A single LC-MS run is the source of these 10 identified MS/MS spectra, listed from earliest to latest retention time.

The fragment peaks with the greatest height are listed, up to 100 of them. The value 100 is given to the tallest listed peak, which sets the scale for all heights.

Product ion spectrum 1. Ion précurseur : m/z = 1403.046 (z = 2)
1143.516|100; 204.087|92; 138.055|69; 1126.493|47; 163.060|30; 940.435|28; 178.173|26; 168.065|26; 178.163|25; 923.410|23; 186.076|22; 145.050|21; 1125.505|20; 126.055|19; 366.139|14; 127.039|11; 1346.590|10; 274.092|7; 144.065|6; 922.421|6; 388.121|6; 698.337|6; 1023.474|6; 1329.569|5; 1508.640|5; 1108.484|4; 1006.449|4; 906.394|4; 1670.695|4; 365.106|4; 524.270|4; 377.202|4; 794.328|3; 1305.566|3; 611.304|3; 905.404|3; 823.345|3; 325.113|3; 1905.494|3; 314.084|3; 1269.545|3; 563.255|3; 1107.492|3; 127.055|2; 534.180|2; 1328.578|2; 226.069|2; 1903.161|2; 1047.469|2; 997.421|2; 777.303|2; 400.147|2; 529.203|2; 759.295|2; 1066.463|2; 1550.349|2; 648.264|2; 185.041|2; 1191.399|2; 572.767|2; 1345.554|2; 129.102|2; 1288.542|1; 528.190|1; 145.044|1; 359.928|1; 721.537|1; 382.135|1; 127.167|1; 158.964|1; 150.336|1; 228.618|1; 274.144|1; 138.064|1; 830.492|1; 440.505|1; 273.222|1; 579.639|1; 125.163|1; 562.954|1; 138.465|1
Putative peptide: QN(HexNAc2Hex9)SSFTEK
How sure: 90%
Theoretical neutral mass: 2804.0639 Da
Observed mass: 2804.077 Da
Fragment assignments:
m/z 1143.516: Y1
m/z 204.087: HexNAc oxonium
m/z 138.055: HexNAc fragment oxonium
m/z 940.435: Y0
m/z 168.065: HexNAc-2H2O oxonium
m/z 186.076: HexNAc-H2O oxonium
m/z 366.139: HexHexNAc oxonium
m/z 1346.590: Y2
m/z 144.065: HexNAc fragment oxonium
m/z 698.337: y6
m/z 1508.640: Y3
m/z 1670.695: Y4
m/z 524.270: y4
m/z 377.202: y3
m/z 794.328: b7
m/z 611.304: y5
m/z 777.303: b7-NH3
m/z 400.147: b4-NH3
m/z 648.264: b6-NH3
m/z 129.102: y1-H2O
m/z 528.190: Hex2HexNAc oxonium

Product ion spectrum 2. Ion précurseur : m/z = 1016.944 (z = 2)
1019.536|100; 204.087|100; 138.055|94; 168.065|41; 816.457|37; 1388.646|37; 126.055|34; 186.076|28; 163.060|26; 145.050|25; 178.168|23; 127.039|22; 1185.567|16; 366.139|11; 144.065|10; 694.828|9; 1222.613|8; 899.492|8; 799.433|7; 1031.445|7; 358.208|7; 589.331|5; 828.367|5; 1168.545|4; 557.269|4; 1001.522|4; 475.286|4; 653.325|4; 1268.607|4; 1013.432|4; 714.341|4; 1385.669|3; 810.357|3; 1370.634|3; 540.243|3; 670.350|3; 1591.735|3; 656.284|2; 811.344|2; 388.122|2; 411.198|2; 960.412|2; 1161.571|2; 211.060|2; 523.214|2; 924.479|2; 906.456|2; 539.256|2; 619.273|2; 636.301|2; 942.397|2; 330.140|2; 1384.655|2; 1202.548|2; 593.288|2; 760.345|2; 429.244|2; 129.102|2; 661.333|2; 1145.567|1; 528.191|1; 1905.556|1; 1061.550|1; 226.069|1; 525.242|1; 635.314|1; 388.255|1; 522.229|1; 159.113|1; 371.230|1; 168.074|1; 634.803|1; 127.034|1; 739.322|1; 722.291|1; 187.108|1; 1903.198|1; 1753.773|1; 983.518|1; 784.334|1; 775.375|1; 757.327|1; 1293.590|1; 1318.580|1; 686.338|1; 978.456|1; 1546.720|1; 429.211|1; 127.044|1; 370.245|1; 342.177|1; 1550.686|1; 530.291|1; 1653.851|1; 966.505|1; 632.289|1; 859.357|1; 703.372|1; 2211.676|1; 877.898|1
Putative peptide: LN(HexNAc2Hex5)NSQIK
How sure: 90%
Theoretical neutral mass: 2031.8730 Da
Observed mass: 2031.873 Da
Fragment assignments:
m/z 1019.536: Y1
m/z 204.087: HexNAc oxonium
m/z 138.055: HexNAc fragment oxonium
m/z 168.065: HexNAc-2H2O oxonium
m/z 816.457: Y0
m/z 186.076: HexNAc-H2O oxonium
m/z 366.139: HexHexNAc oxonium
m/z 144.065: HexNAc fragment oxonium
m/z 1222.613: Y2
m/z 589.331: y5
m/z 557.269: b5
m/z 475.286: y4
m/z 653.325: b6-NH3
m/z 540.243: b5-NH3
m/z 670.350: b6
m/z 411.198: b4-H2O
m/z 539.256: b5-H2O
m/z 330.140: int NSQ
m/z 1384.655: Y3
m/z 129.102: y1-H2O
m/z 528.191: Hex2HexNAc oxonium
m/z 388.255: y3
m/z 371.230: y3-NH3
m/z 1546.720: Y4
m/z 429.211: b4
m/z 370.245: y3-H2O
m/z 342.177: b3
m/z 703.372: y6

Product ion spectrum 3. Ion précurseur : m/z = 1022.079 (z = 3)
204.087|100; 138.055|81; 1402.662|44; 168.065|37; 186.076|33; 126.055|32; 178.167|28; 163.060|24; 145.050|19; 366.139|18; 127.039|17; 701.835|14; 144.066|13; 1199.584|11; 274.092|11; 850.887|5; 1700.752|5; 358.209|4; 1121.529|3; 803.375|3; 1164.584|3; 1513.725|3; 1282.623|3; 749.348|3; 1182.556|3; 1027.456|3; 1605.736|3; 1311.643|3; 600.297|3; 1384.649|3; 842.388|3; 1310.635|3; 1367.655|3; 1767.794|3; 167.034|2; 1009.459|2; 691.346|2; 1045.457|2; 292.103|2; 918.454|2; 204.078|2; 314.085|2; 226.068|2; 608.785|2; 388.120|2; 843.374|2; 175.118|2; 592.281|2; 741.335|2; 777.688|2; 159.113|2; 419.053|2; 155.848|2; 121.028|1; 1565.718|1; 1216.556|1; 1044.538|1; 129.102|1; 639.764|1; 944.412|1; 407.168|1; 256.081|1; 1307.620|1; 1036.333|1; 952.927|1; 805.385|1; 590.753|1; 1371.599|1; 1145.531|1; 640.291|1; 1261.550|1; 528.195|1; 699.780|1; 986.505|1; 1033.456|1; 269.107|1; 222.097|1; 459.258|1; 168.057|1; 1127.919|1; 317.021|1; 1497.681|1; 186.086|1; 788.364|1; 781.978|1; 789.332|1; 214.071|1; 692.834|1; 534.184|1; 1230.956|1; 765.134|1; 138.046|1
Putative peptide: SVAHNMTTPNK with an N-glycan of about 1865 Da, composition not settled
How sure: 90%
Observed mass: 3063.215 Da
Fragment assignments:
m/z 204.087: HexNAc oxonium
m/z 138.055: HexNAc fragment oxonium
m/z 1402.662: Y1
m/z 168.065: HexNAc-2H2O oxonium
m/z 186.076: HexNAc-H2O oxonium
m/z 366.139: HexHexNAc oxonium
m/z 701.835: Y1++
m/z 144.066: HexNAc fragment oxonium
m/z 1199.584: Y0
m/z 358.209: y3
m/z 803.375: Y2++
m/z 1605.736: Y2
m/z 600.297: Y0++
m/z 842.388: b8
m/z 1767.794: Y3
m/z 691.346: y6
m/z 741.335: b7
m/z 159.113: a2
m/z 129.102: y1-H2O
m/z 805.385: y7
m/z 640.291: b6
m/z 528.195: Hex2HexNAc oxonium
m/z 459.258: y4
m/z 788.364: y7-NH3

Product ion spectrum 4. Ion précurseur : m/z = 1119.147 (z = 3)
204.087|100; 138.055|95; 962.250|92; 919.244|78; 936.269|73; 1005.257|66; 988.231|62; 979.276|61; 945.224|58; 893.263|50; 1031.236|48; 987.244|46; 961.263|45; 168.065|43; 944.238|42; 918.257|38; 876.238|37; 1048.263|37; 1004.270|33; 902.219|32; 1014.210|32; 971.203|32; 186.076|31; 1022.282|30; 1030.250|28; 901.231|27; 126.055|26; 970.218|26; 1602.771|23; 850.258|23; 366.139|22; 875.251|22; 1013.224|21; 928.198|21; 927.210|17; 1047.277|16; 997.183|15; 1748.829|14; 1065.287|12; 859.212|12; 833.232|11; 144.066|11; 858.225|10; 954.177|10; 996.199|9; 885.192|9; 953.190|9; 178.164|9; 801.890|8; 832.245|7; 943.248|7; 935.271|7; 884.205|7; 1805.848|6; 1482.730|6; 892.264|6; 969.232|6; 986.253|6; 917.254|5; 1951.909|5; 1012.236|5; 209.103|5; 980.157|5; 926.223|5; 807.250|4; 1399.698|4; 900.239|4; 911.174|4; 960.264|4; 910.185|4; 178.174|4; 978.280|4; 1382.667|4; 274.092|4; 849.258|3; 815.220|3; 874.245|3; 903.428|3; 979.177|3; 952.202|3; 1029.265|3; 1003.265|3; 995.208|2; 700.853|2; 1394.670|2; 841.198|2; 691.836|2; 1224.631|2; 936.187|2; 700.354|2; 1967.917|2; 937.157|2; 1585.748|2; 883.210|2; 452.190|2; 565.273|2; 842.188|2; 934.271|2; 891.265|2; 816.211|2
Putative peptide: AHNELGTNSTSLR carrying about 1956 Da of N-glycan of unsettled composition
How sure: 90%
Observed mass: 3354.419 Da
Fragment assignments:
m/z 204.087: HexNAc oxonium
m/z 138.055: HexNAc fragment oxonium
m/z 168.065: HexNAc-2H2O oxonium
m/z 186.076: HexNAc-H2O oxonium
m/z 1602.771: Y1
m/z 366.139: HexHexNAc oxonium
m/z 1748.829: Y1+Fuc
m/z 144.066: HexNAc fragment oxonium
m/z 801.890: Y1++
m/z 1805.848: Y2
m/z 1951.909: Y2+Fuc
m/z 209.103: b2
m/z 1399.698: Y0
m/z 903.428: Y2++
m/z 700.853: Y0++ M+1
m/z 700.354: Y0++
m/z 1967.917: Y3
m/z 452.190: b4
m/z 565.273: b5

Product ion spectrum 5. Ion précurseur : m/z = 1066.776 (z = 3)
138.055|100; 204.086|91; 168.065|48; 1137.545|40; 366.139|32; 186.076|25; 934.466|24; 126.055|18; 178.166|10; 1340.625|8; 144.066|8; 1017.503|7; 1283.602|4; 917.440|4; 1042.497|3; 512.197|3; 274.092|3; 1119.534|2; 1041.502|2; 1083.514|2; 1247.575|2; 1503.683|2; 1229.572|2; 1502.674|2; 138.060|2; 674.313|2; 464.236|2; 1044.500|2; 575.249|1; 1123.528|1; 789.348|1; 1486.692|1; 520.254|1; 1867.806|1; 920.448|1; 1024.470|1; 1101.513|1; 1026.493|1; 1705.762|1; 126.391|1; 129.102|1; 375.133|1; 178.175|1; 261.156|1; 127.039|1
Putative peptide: LSVDC(cam)VNK carrying about 2264 Da of N-glycan of unsettled composition
How sure: 90%
Observed mass: 3197.306 Da
Fragment assignments:
m/z 138.055: HexNAc fragment oxonium
m/z 204.086: HexNAc oxonium
m/z 168.065: HexNAc-2H2O oxonium
m/z 1137.545: Y1
m/z 366.139: HexHexNAc oxonium
m/z 186.076: HexNAc-H2O oxonium
m/z 934.466: Y0
m/z 1340.625: Y2
m/z 144.066: HexNAc fragment oxonium
m/z 1283.602: Y1+Fuc
m/z 512.197: HexHexNAcFuc oxonium
m/z 1503.683: Y3 M+1
m/z 1502.674: Y3
m/z 674.313: b6
m/z 575.249: b5
m/z 1486.692: Y2+Fuc
m/z 520.254: y4
m/z 129.102: y1-H2O
m/z 375.133: int VDC(cam)
m/z 261.156: y2

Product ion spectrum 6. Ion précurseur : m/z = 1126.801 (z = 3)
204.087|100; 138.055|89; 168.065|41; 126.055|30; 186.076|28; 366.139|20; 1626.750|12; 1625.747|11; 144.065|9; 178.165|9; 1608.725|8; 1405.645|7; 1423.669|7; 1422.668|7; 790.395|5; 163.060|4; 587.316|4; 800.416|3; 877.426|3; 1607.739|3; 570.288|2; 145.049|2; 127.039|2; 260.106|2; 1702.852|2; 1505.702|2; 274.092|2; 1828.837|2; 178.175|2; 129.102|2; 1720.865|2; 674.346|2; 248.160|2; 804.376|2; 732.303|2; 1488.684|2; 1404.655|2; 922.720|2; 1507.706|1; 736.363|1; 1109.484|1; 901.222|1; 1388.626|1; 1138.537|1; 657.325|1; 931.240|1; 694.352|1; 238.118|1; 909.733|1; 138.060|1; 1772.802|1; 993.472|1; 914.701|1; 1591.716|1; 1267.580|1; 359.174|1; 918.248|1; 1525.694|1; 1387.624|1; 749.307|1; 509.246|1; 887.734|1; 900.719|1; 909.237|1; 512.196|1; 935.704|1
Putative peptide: QMVENFSPNQTK carrying about 1956 Da of N-glycan of unsettled composition
How sure: 90%
Observed mass: 3377.381 Da
Fragment assignments:
m/z 204.087: HexNAc oxonium
m/z 138.055: HexNAc fragment oxonium
m/z 168.065: HexNAc-2H2O oxonium
m/z 186.076: HexNAc-H2O oxonium
m/z 366.139: HexHexNAc oxonium
m/z 1626.750: Y1 M+1
m/z 1625.747: Y1
m/z 144.065: HexNAc fragment oxonium
m/z 1423.669: Y0 M+1
m/z 1422.668: Y0
m/z 587.316: y5
m/z 570.288: y5-NH3
m/z 260.106: b2
m/z 1828.837: Y2
m/z 129.102: y1-H2O
m/z 674.346: y6
m/z 248.160: y2
m/z 732.303: b6-NH3
m/z 657.325: y6-NH3
m/z 359.174: b3
m/z 512.196: HexHexNAcFuc oxonium

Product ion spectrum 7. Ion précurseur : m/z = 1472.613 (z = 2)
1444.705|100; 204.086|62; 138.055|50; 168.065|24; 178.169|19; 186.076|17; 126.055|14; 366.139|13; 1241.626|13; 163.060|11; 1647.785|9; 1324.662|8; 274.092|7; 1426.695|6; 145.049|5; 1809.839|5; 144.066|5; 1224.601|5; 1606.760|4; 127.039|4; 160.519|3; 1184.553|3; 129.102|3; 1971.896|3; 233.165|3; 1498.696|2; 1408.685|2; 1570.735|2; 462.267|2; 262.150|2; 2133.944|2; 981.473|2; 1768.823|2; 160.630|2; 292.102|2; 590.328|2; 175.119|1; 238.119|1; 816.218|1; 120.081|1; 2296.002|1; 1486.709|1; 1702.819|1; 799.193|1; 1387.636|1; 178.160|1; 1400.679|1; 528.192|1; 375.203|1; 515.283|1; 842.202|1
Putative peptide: FINYNQTVSR carrying about 1703 Da of N-glycan of unsettled composition
How sure: 90%
Observed mass: 2943.211 Da
Fragment assignments:
m/z 1444.705: Y1
m/z 204.086: HexNAc oxonium
m/z 138.055: HexNAc fragment oxonium
m/z 168.065: HexNAc-2H2O oxonium
m/z 186.076: HexNAc-H2O oxonium
m/z 366.139: HexHexNAc oxonium
m/z 1241.626: Y0
m/z 1647.785: Y2
m/z 1809.839: Y3
m/z 144.066: HexNAc fragment oxonium
m/z 1971.896: Y4
m/z 233.165: a2
m/z 462.267: y4
m/z 262.150: y2
m/z 2133.944: Y5
m/z 981.473: y8
m/z 590.328: y5
m/z 175.119: y1
m/z 120.081: imm F
m/z 528.192: Hex2HexNAc oxonium
m/z 375.203: b3

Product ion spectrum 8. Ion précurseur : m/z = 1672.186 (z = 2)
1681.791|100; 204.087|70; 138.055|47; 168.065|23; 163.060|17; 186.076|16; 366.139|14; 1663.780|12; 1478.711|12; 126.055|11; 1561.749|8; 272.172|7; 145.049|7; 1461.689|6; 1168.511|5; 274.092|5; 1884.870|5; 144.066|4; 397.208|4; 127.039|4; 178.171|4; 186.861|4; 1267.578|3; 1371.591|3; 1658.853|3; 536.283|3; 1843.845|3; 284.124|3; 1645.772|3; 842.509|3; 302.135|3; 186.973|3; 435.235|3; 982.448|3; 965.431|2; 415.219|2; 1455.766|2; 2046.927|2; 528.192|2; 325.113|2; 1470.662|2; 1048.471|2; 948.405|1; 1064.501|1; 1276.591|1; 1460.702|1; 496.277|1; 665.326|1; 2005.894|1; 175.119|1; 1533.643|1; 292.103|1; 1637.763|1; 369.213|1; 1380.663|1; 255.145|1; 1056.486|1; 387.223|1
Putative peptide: EATIVGENETYPR carrying about 1865 Da of N-glycan of unsettled composition
How sure: 90%
Observed mass: 3342.357 Da
Fragment assignments:
m/z 1681.791: Y1
m/z 204.087: HexNAc oxonium
m/z 138.055: HexNAc fragment oxonium
m/z 168.065: HexNAc-2H2O oxonium
m/z 186.076: HexNAc-H2O oxonium
m/z 366.139: HexHexNAc oxonium
m/z 1478.711: Y0
m/z 272.172: y2
m/z 1884.870: Y2
m/z 144.066: HexNAc fragment oxonium
m/z 397.208: b4-H2O
m/z 536.283: y4
m/z 284.124: b3-H2O
m/z 302.135: b3
m/z 435.235: y3
m/z 965.431: y8
m/z 415.219: b4
m/z 2046.927: Y3
m/z 528.192: Hex2HexNAc oxonium
m/z 948.405: y8-NH3
m/z 1064.501: y9
m/z 496.277: b5-H2O
m/z 665.326: y5
m/z 175.119: y1
m/z 255.145: y2-NH3
m/z 387.223: a4

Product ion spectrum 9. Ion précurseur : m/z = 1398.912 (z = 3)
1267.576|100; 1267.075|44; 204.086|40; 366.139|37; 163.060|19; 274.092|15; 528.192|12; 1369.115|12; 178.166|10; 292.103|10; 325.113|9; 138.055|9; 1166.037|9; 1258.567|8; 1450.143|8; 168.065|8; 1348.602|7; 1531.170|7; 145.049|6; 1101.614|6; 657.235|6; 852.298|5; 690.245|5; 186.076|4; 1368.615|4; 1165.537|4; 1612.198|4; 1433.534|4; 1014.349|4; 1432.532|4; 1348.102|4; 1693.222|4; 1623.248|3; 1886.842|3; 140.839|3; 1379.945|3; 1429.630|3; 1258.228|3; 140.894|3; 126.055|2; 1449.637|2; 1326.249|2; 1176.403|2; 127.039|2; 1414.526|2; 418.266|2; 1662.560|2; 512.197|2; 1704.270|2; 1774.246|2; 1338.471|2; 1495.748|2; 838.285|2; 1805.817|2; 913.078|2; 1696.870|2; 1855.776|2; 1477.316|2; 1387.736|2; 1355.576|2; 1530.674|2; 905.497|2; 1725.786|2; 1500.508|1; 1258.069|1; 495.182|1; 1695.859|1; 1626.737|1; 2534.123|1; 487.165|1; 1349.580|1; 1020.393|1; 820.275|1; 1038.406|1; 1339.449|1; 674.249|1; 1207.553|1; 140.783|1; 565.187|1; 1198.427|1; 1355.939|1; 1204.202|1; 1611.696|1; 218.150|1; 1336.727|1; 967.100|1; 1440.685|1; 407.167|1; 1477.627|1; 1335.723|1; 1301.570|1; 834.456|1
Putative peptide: TDC(cam)DSSTASLC(cam)SFPVANVSLAK, glycosylated (about 1865 Da of glycan, composition uncertain)
How sure: 90%
Observed mass: 4193.714 Da
Fragment assignments:
m/z 1267.576: Y1++ M+1
m/z 1267.075: Y1++
m/z 204.086: HexNAc oxonium
m/z 366.139: HexHexNAc oxonium
m/z 528.192: Hex2HexNAc oxonium
m/z 1369.115: Y2++ M+1
m/z 138.055: HexNAc fragment oxonium
m/z 1166.037: Y0++ M+1
m/z 1450.143: Y3++ M+1
m/z 168.065: HexNAc-2H2O oxonium
m/z 186.076: HexNAc-H2O oxonium
m/z 1368.615: Y2++
m/z 1165.537: Y0++
m/z 1612.198: Y5++ M+1
m/z 1433.534: b13 M+1
m/z 1432.532: b13
m/z 1449.637: Y3++
m/z 1414.526: b13-H2O
m/z 418.266: y4
m/z 838.285: b8
m/z 1387.736: y13-H2O
m/z 1530.674: Y4++
m/z 1020.393: b10-H2O
m/z 820.275: b8-H2O
m/z 1038.406: b10
m/z 1198.427: b11
m/z 1611.696: Y5++
m/z 218.150: y2

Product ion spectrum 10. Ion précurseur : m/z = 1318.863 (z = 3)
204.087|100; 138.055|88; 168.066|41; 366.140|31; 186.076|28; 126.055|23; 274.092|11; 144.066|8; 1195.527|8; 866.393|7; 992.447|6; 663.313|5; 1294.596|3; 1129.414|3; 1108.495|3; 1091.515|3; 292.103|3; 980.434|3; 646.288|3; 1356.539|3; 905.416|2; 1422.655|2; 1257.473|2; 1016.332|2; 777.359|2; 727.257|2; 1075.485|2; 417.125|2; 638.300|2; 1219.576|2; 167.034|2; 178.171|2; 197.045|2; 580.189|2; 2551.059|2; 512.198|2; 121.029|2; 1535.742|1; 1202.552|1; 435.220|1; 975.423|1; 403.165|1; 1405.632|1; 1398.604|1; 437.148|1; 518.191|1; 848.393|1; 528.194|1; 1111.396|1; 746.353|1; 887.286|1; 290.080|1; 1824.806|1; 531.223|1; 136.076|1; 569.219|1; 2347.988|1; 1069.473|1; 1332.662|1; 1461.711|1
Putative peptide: VSGANPMSSNK with an N-glycan of about 2862 Da, composition not settled, taking the precursor as the M+1 isotope peak
How sure: 90%
Observed mass: 3953.567 Da
Fragment assignments:
m/z 204.087: HexNAc oxonium
m/z 138.055: HexNAc fragment oxonium
m/z 168.066: HexNAc-2H2O oxonium
m/z 366.140: HexHexNAc oxonium
m/z 186.076: HexNAc-H2O oxonium
m/z 274.092: NeuAc-H2O oxonium
m/z 144.066: HexNAc fragment oxonium
m/z 992.447: y10
m/z 663.313: y6
m/z 1294.596: Y1
m/z 1091.515: Y0
m/z 292.103: NeuAc oxonium
m/z 646.288: y6-NH3
m/z 905.416: y9
m/z 777.359: y7
m/z 512.198: HexHexNAcFuc oxonium
m/z 435.220: y4
m/z 975.423: y10-NH3
m/z 403.165: int PMSS
m/z 848.393: y8
m/z 528.194: Hex2HexNAc oxonium

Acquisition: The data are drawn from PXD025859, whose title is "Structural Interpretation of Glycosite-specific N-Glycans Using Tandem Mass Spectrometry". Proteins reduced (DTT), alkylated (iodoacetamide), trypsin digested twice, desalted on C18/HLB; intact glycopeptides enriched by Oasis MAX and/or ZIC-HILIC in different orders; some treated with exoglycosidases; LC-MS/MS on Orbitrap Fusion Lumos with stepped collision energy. Experimental condition: organism: Mus musculus; material: brain; treatment: untreated; extract: C18 desalting, MAX then HILIC glycopeptide enrichment. The digest was prepared with trypsin. Recorded with HCD fragmentation (instrument: Orbitrap Fusion Lumos).